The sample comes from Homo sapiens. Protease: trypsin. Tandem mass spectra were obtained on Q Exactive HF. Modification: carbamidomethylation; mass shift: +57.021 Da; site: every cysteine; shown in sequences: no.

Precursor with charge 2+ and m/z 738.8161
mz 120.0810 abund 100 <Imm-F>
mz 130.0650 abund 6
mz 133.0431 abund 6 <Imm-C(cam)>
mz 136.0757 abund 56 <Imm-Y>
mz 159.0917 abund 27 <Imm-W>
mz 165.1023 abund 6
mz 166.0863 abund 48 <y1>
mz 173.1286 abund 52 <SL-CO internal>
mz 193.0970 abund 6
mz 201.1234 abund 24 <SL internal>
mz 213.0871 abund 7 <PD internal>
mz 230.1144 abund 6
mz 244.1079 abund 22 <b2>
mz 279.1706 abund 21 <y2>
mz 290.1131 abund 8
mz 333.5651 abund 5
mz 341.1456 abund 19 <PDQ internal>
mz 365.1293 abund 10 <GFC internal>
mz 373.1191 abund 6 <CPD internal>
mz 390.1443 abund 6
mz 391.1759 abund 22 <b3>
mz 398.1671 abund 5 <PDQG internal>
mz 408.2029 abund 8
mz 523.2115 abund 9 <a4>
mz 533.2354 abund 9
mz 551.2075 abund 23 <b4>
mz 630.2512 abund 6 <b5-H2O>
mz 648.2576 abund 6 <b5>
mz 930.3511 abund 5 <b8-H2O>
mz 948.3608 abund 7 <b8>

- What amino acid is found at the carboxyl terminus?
  Residue: phenylalanine (F).

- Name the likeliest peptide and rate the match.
  WGFCPDQGYSLF
Match confidence: 99%

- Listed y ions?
  y1 and y2.

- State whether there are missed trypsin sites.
  Missed sites: 0.

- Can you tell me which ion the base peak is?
  The peak at m/z 120.0810 belongs to Imm-F, i.e. the immonium ion of phenylalanine.

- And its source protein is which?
  72 kDa type IV collagenase (MMP2, P08253), residues 387 to 398; the same sequence is also encoded elsewhere (other genes: 1).